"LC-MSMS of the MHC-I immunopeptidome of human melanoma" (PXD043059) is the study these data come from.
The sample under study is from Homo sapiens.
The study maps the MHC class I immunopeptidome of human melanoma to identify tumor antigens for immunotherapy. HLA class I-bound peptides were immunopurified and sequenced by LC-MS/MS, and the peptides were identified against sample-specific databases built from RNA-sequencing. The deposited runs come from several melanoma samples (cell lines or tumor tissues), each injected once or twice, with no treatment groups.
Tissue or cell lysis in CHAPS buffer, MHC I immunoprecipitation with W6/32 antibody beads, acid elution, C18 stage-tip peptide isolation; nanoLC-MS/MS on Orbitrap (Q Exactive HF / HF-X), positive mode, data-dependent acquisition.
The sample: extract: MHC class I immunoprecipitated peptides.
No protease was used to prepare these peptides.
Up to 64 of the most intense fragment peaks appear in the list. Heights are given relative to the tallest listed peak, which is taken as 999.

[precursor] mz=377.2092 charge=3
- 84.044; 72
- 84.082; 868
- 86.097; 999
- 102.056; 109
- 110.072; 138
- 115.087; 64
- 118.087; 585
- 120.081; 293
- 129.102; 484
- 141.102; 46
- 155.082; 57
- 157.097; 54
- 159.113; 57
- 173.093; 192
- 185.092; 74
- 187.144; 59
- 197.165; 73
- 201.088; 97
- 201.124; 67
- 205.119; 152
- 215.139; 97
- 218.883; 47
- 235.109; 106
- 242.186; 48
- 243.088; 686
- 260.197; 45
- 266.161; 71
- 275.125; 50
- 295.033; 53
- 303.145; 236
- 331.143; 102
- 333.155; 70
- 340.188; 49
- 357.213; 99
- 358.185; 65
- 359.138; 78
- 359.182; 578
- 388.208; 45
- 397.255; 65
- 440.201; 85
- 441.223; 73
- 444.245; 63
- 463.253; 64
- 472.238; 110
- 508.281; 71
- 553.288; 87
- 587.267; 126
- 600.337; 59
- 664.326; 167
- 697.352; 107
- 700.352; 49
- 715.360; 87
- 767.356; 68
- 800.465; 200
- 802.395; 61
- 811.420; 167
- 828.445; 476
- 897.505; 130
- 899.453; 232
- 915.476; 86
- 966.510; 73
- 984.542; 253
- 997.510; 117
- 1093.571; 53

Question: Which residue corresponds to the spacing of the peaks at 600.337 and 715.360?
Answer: For a gap of 115.023, the match is aspartate (D), with residue mass 115.027.

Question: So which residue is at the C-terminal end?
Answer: Valine [V].

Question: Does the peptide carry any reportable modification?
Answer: Negative.

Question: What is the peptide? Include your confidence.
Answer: KLDDKDLPSV
Certainty: 0.99

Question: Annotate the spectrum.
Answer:
- immonium K-NH3, 84.082
- immonium L/I, 86.097
- y1, 118.087
- y2, 205.119
- b2, 242.186
- b3-NH3, 340.188
- b3, 357.213
- b6(2+), 358.185
- a4, 444.245
- b8(2+), 463.253
- b4, 472.238
- b5, 600.337
- b6-H2O, 697.352
- b6, 715.360
- b7-NH3, 811.420
- b7, 828.445

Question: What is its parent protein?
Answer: Mediator of RNA polymerase II transcription subunit 15 (MED15, Q96RN5), residues 709 to 718.

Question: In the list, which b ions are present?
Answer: b2, b3, b4, b5, b6, b7 and b8.

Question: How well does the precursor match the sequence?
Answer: Error in ppm: +2.8 (calculated m/z 377.2082).